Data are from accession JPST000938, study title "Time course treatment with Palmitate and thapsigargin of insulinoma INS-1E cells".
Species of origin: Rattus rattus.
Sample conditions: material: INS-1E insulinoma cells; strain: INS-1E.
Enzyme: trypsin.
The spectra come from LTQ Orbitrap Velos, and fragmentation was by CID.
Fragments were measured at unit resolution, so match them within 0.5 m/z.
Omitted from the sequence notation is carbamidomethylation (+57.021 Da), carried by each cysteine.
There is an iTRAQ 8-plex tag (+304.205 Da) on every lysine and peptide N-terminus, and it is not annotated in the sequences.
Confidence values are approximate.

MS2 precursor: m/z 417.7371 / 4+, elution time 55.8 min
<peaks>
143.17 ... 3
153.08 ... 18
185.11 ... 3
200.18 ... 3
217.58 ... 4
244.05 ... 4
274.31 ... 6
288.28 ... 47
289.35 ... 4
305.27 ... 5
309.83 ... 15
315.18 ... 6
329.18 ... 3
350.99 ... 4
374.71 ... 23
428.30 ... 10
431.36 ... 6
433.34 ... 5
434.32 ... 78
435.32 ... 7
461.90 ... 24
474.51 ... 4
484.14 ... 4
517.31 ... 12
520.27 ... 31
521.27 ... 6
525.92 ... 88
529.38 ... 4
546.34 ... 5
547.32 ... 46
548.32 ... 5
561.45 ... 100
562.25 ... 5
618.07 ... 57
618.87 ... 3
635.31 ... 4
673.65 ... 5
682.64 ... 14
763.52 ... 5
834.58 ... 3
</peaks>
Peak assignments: 288.28 y2 | 461.90 y7(2+) | 525.92 y8(2+) | 561.45 y9(2+) | 618.07 y10(2+) | 434.32 b1 | 547.32 b2 | 309.83 b3(2+) | 529.38 b2-H2O | 435.32 b1 isotope | 548.32 b2 isotope
Interpretation: ELAQQYETILR
ID confidence: 0.70
Competing matches: another sequence or form (prob. 0.30)
Measured neutral mass: 1666.919 Da